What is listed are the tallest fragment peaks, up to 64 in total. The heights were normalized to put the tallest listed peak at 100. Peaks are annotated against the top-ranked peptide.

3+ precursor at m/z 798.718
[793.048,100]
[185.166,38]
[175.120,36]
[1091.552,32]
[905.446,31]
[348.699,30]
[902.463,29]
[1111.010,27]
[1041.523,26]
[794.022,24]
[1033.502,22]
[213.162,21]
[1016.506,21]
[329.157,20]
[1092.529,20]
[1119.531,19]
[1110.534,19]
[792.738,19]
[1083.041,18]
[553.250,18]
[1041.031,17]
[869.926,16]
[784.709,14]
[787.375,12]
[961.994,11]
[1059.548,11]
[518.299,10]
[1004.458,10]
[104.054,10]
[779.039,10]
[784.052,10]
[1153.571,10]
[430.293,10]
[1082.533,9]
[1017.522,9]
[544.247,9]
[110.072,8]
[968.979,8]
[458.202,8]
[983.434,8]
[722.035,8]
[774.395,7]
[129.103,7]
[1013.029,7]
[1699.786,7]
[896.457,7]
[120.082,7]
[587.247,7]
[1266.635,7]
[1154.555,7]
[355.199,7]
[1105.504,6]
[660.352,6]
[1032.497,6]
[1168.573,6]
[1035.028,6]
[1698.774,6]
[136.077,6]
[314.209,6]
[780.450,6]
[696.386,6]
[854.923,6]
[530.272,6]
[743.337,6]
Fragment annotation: 175.120 is y1 +R | 430.293 is y3 +VR | 696.386 is y5 +HE | 348.699 is y5²⁺ | 896.457 is y7 +AE | 1059.548 is y8 +Y | 530.272 is y8²⁺ | 854.923 is y14²⁺ | 968.979 is y16²⁺ +EV | 1033.502 is y17²⁺ +E | 1119.531 is y19²⁺ +GD | 329.157 is b3 +RGD | 458.202 is b4 +E | 587.247 is b5 +E | 743.337 is b7 +VG | 1004.458 is b9 +FN | 1105.504 is b10 +T | 553.250 is b10²⁺ | 1698.774 is b15 | 1110.534 is b19²⁺ | 1041.523 is y8-H2O | 1111.010 is y19-NH3²⁺ | 544.247 is b10-H2O²⁺ | 793.048 is precursor-NH3³⁺ | 104.054 is imm(M) | 110.072 is imm(H) | 120.082 is imm(F) | 136.077 is imm(Y) | 1699.786 is b15 iso1
Peptide: RGDEEVGFNTMVYAEHEVRR [99%]
Mods: none
Formula: C101H156N32O34S
Calculated mass: 2393.1182 Da
Intensity explained: 49%
Cleavages seen: 13 of 19
Residues the ladder does not order: G2-D3, F8-N9, M11-V12, A14-E15, H16-E17, V18-R19
Likely also present: VLTGTIATNQELHNPATDTLER (3+, m/z 798.75): 213.162 is b2 | 314.209 is b3 | 518.299 is y4 | 902.463 is y8 | 1016.506 is y9 | 1153.571 is y10

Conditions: Sample details: material: cells; genotype: wild type; treatment: electron donor: ethanol; dose: 20 mM; medium: sulfate basal medium with cobalt and vitamin B12; time: mid-exponential phase. Protease used: trypsin. Fragment spectra were generated by HCD and measured on Orbitrap Exploris 480.